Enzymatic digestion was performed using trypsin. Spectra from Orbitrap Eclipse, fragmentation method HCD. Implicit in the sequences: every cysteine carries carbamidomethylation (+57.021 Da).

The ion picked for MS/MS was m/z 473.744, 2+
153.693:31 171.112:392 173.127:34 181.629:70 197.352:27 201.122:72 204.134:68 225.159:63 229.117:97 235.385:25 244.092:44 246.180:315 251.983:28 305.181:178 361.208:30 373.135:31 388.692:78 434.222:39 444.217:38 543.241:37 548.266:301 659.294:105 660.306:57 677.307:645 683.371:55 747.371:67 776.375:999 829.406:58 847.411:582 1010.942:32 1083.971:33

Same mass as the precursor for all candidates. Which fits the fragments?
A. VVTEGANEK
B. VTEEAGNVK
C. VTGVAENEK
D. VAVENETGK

The answer is D, VAVENETGK.

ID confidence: confident
Annotation: 171.112 b2, 201.122 internal VE-CO, 204.134 y2, 229.117 internal VE, 244.092 internal EN, 305.181 y3, 373.135 internal ENE, 388.692 y7++, 434.222 y4, 548.266 y5, 659.294 y6-H2O, 677.307 y6, 776.375 y7, 829.406 y8-H2O, 847.411 y8